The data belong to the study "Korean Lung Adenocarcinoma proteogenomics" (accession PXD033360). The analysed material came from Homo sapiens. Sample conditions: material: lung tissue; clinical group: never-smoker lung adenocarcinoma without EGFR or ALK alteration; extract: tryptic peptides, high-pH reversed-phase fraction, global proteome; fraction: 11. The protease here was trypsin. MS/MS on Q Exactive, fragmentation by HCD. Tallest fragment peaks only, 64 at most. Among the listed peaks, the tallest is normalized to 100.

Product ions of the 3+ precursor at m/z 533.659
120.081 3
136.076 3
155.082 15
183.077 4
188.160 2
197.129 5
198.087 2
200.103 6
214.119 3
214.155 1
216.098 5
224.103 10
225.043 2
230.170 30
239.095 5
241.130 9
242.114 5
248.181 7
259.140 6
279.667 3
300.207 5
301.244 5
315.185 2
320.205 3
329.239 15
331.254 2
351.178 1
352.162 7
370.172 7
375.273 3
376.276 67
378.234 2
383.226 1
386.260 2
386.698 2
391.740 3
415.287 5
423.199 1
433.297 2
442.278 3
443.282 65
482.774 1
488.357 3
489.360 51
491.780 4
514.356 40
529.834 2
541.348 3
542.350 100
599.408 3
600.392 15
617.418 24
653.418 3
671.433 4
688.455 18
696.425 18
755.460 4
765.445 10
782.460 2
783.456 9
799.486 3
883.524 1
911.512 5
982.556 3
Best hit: [+229.1629]-VNVPGSQAQLK[+229.1629] [almost certain, 99%]
Formula: C65[13C]8H125N17[15N]2O20
Backbone bonds with an ion: 9 of 10
From protein: Nucleobindin-1 (NUCB1, Q02818)
Residues: 219-229
Organism: Homo sapiens
Precursor neutral mass: 1597.955 Da
Order not fixed by the main ion series: P4-G5
Interpreted peaks:
155.082 → internal-PG
197.129 → internal-VP
198.087 → internal-SQ-H2O
200.103 → internal-QA
214.119 → internal-NV
216.098 → internal-SQ
224.103 → internal-PGS-H2O
230.170 → intact tag
242.114 → internal-PGS
301.244 → a1
329.239 → b1
370.172 → internal-PGSQ
376.276 → y1
415.287 → a2
443.282 → b2
489.360 → y2
514.356 → a3
542.350 → b3
599.408 → y3-H2O
600.392 → y3-NH3
617.418 → y3
671.433 → y4-NH3
688.455 → y4
696.425 → b5
755.460 → a6
765.445 → b6-H2O
783.456 → b6
799.486 → y5-NH3
883.524 → a7
911.512 → b7
982.556 → b8